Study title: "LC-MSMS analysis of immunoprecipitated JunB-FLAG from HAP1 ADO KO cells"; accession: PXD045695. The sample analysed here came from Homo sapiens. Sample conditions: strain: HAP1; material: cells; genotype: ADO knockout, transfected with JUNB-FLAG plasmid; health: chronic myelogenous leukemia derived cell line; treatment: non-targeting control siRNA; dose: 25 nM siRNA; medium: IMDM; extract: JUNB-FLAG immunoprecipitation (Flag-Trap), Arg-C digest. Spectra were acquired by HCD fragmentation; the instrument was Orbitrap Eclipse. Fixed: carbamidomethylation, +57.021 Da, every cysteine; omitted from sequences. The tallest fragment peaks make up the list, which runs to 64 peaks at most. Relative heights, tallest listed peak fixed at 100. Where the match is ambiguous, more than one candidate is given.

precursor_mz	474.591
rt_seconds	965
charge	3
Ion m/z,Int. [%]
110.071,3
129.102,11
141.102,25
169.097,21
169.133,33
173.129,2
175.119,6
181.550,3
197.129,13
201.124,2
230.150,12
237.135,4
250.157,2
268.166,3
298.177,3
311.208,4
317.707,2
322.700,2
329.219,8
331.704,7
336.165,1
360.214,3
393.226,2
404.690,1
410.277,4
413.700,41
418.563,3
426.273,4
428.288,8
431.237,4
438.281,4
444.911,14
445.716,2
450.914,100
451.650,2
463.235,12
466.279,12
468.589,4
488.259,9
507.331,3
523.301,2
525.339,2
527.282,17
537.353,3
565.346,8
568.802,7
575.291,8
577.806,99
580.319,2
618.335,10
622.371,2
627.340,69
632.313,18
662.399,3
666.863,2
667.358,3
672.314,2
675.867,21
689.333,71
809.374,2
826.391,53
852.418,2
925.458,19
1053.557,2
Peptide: APVTKVHGGSGGAQR (99%)
Calculated monoisotopic mass: 1420.7535 Da | Cleavages seen: 12 of 14
Fragment annotation:
110.071  immonium H
141.102  a2
169.097  b2
169.133  int(PV-CO)
173.129  int(VT-CO)
175.119  y1
197.129  int(PV)
201.124  int(VT)
230.150  int(TK)
237.135  int(VH)
250.157  b3-H2O
268.166  b3
298.177  int(PVT)
311.208  int(VTK-H2O)
329.219  int(VTK)
336.165  y8-H2O^2
413.700  y9^2
418.563  y13^3
426.273  int(PVTK)
428.288  int(VTKV)
431.237  y4
450.914  y14^3
463.235  y10^2
466.279  int(TKVH)
468.589  precursor-H2O^3
488.259  y5
525.339  int(PVTKV)
527.282  y11^2
568.802  y12-H2O^2
575.291  y6
577.806  y12^2
618.335  y13-H2O^2
627.340  y13^2
632.313  y7
662.399  int(PVTKVH)
666.863  y14-H2O^2
667.358  y14-NH3^2
675.867  y14^2
689.333  y8
809.374  y9-NH3
826.391  y9
925.458  y10
1053.557  y11